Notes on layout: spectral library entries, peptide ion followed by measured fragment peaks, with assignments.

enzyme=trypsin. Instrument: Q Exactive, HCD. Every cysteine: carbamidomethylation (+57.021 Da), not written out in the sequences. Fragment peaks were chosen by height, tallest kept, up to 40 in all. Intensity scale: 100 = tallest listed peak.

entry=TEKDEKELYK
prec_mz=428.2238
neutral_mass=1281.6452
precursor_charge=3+
m/z=101.0717; int=6
m/z=102.0556; int=16; ion=imm. E
m/z=110.0718; int=16
m/z=120.0812; int=13
m/z=129.1027; int=100; ion=y1-H2O
m/z=130.0866; int=26; ion=y1-NH3
m/z=133.0612; int=5
m/z=136.0760; int=60; ion=imm. Y
m/z=137.1169; int=9
m/z=140.0710; int=9
m/z=147.1131; int=35; ion=y1
m/z=155.1275; int=6
m/z=157.0976; int=11
m/z=168.0653; int=6
m/z=175.1195; int=13
m/z=185.0923; int=7
m/z=185.1278; int=7
m/z=203.1030; int=21; ion=a2
m/z=208.9533; int=7
m/z=210.0259; int=9
m/z=231.0977; int=9; ion=b2
m/z=240.1352; int=15
m/z=259.9102; int=5
m/z=278.9045; int=9
m/z=284.1906; int=7
m/z=310.1762; int=16; ion=y2
m/z=369.8112; int=7
m/z=387.8217; int=15
m/z=396.2193; int=17; ion=y6-H2O^2+
m/z=405.2265; int=6; ion=y6^2+
m/z=418.7420; int=10
m/z=423.2624; int=6; ion=y3
m/z=474.2213; int=13; ion=b4
m/z=526.7866; int=7; ion=y8^2+
m/z=534.2962; int=5; ion=y4-H2O
m/z=552.3049; int=9; ion=y4
m/z=613.3176; int=6
m/z=699.3779; int=13
m/z=738.3845; int=5
m/z=756.3983; int=34
$$$$
Estimated probability: 0.99

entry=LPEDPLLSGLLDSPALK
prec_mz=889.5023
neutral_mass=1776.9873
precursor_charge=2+
m/z=101.0717; int=18
m/z=102.0556; int=20; ion=imm. E
m/z=110.0720; int=18
m/z=120.0812; int=53
m/z=122.8414; int=13
m/z=129.1031; int=18; ion=y1-H2O
m/z=136.0760; int=23
m/z=137.1169; int=14
m/z=147.1137; int=17; ion=y1
m/z=183.1500; int=60; ion=a2
m/z=185.1277; int=18; ion=int AL
m/z=211.1441; int=51; ion=b2
m/z=227.1027; int=16; ion=int PE
m/z=270.1448; int=13
m/z=282.1424; int=13
m/z=324.2296; int=20; ion=int PLL
m/z=342.1310; int=100; ion=int PED
m/z=345.0863; int=46
m/z=428.2871; int=51; ion=y4
m/z=455.2119; int=70; ion=b4
m/z=515.3175; int=43; ion=y5
m/z=665.3579; int=23; ion=b6
m/z=832.9542; int=15; ion=y16^2+
m/z=913.5293; int=26; ion=y9
m/z=1000.5720; int=80; ion=y10
m/z=1113.6398; int=54; ion=y11
m/z=1323.7778; int=52; ion=y13
$$$$
Estimated probability: 0.99

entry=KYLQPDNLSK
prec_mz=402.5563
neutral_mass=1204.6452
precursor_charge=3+
m/z=101.0716; int=15; ion=imm. Q
m/z=110.0719; int=19
m/z=120.0813; int=44
m/z=129.1027; int=100; ion=y1-H2O
m/z=130.0868; int=23; ion=y1-NH3
m/z=131.0819; int=9
m/z=136.0761; int=16; ion=imm. Y
m/z=141.1025; int=9
m/z=147.1131; int=40; ion=y1
m/z=157.0611; int=8
m/z=157.0975; int=8
m/z=158.0924; int=8
m/z=173.1294; int=8
m/z=175.1194; int=35
m/z=185.1281; int=14
m/z=187.1444; int=10
m/z=197.1288; int=9
m/z=199.1810; int=86
m/z=213.0875; int=9
m/z=226.1191; int=9
m/z=227.1761; int=21
m/z=234.1454; int=15; ion=y2
m/z=244.1300; int=7
m/z=254.6420; int=10
m/z=261.1560; int=21
m/z=327.1313; int=9
m/z=374.2417; int=10
m/z=387.2395; int=7; ion=b3-H2O
m/z=394.2340; int=9
m/z=405.2508; int=10; ion=b3
m/z=411.2238; int=11
m/z=422.2766; int=10
m/z=485.2851; int=10
m/z=508.2759; int=21
m/z=549.2840; int=10
m/z=576.3002; int=32; ion=y5
m/z=579.3141; int=49
m/z=584.3527; int=15
m/z=648.3493; int=10
m/z=673.3538; int=7; ion=y6
$$$$
Estimated probability: 0.99

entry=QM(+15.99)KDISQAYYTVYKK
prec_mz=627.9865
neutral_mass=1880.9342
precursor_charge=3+
m/z=101.0719; int=20; ion=a1
m/z=119.0500; int=3
m/z=129.1028; int=52; ion=y1-H2O
m/z=130.0867; int=9; ion=y1-NH3
m/z=136.0761; int=100; ion=imm. Y
m/z=137.1167; int=5
m/z=141.1028; int=4
m/z=147.1132; int=17; ion=y1
m/z=157.1337; int=4
m/z=169.0978; int=4
m/z=178.0535; int=13
m/z=185.1288; int=5
m/z=198.0880; int=4; ion=int SQ-H2O
m/z=201.1233; int=8; ion=int IS
m/z=207.1138; int=5
m/z=216.0981; int=5; ion=int SQ
m/z=275.2081; int=14; ion=y2
m/z=292.1643; int=19; ion=int YK
m/z=294.1476; int=4
m/z=299.1413; int=5
m/z=346.1759; int=9; ion=int YTV-H2O
m/z=364.1867; int=4; ion=int YTV
m/z=406.6854; int=5
m/z=410.1704; int=4
m/z=438.2726; int=16; ion=y3
m/z=458.2477; int=5
m/z=493.7646; int=3
m/z=501.2163; int=4; ion=b4-H2O
m/z=502.1961; int=9; ion=b4-NH3
m/z=537.3392; int=10; ion=y4
m/z=600.9807; int=4
m/z=615.2812; int=4; ion=b5-NH3
m/z=621.9814; int=8; ion=p-H2O^3+
m/z=622.6492; int=8
m/z=638.3922; int=23; ion=y5
m/z=801.4502; int=30; ion=y6
m/z=818.4221; int=7
m/z=964.5167; int=18; ion=y7
m/z=965.4996; int=11
m/z=1035.5400; int=10; ion=y8
$$$$
Estimated probability: 0.99